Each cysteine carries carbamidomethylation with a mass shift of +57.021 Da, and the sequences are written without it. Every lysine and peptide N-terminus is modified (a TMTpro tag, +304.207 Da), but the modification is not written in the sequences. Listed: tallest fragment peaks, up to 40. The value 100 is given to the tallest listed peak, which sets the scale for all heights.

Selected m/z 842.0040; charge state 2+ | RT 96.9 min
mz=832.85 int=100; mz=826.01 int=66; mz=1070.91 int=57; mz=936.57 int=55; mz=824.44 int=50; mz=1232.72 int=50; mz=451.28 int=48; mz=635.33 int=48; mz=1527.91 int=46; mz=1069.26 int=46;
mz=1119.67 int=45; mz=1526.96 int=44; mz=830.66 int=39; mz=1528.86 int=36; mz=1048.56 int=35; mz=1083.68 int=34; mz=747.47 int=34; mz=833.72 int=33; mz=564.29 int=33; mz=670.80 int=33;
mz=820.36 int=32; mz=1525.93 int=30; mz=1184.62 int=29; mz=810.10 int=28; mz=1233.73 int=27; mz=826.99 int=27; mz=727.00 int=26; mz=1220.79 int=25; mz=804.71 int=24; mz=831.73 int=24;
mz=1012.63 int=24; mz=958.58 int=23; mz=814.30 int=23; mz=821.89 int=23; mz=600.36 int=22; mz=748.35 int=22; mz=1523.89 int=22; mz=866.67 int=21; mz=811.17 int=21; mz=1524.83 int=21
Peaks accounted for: 451.28 (y1) | 564.29 (y2) | 635.33 (y3) | 936.57 (y6) | 1083.68 (y7) | 1220.79 (y8) | 600.36 (b3) | 747.47 (b4) | 1048.56 (b7) | 1119.67 (b8) | 1232.72 (b9) | 832.85 (precursor-H2O²⁺) | 1233.73 (b9 isotope)
Proposed sequence: SAHFSTLAIK
Estimated confidence: almost certain
Also possible: none found
PTMs: only the fixed ones | Formula: C65[13C]14H129N15[15N]4O20 | Monoisotopic mass: 1682.0012 Da | Error: -4.6 ppm | Explained intensity: 39% | Backbone bonds with an ion: 6 of 9 | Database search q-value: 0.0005 | Protein: UDP-N-acetylglucosamine--peptide N-acetylglucosaminyltransferase 110 kDa subunit (OGT, O15294) | Location: 74-83

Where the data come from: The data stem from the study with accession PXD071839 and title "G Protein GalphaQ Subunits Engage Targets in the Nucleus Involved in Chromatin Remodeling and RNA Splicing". The sample was obtained from Homo sapiens. Sample details: strain: HEK293A; material: cells; extract: streptavidin pulldown of biotinylated proteins; multiplexed conditions: Galphaq(Q209L)-TurboID, Galphaq(wild type)-TurboID, TurboID-CaaX control. Proteins were cut into peptides with trypsin. Recorded with CID fragmentation (instrument: Orbitrap Fusion). The fragment scans are low resolution (about ±0.5 m/z).